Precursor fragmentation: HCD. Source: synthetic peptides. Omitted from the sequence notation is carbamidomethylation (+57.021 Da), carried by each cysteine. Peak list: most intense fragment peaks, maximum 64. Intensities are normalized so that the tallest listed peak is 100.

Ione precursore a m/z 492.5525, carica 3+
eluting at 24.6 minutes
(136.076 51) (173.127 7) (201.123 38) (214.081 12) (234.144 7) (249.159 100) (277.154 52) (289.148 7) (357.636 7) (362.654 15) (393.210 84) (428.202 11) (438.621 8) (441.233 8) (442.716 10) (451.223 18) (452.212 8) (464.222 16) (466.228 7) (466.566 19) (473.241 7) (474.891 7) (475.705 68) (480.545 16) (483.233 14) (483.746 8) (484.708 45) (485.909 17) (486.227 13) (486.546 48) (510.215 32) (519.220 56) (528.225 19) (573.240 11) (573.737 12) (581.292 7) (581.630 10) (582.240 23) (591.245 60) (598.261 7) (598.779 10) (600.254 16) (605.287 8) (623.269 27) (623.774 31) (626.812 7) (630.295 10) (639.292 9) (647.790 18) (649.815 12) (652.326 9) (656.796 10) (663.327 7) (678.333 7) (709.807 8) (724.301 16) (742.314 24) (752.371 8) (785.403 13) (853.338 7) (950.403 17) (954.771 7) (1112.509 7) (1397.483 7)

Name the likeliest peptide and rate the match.
YLGSSPEGSGFCSK
Reliability: firm
Could also be: none

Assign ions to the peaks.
[(136.076, "Y immonium"), (234.144, "y2"), (249.159, "a2"), (277.154, "b2"), (362.654, "y7-H2O(2+)"), (475.705, "y9-H2O(2+)"), (484.708, "y9(2+)"), (486.546, "parent-H2O(3+)"), (519.220, "y10-H2O(2+)"), (528.225, "y10(2+)"), (591.245, "y12-H2O(2+)"), (598.261, "y5"), (600.254, "y12(2+)"), (605.287, "b6"), (647.790, "y13-H2O(2+)"), (656.796, "y13(2+)"), (724.301, "y7-H2O"), (742.314, "y7"), (853.338, "y8-H2O"), (950.403, "y9-H2O")]

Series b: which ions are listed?
b2 and b6.

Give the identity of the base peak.
The signal at m/z 249.159 is annotated a2: the first 2 residues (YL), charge 1+, minus CO.

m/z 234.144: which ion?
The peak at m/z 234.144 comes from y2, that is, the last 2 residues (SK), charge 1+.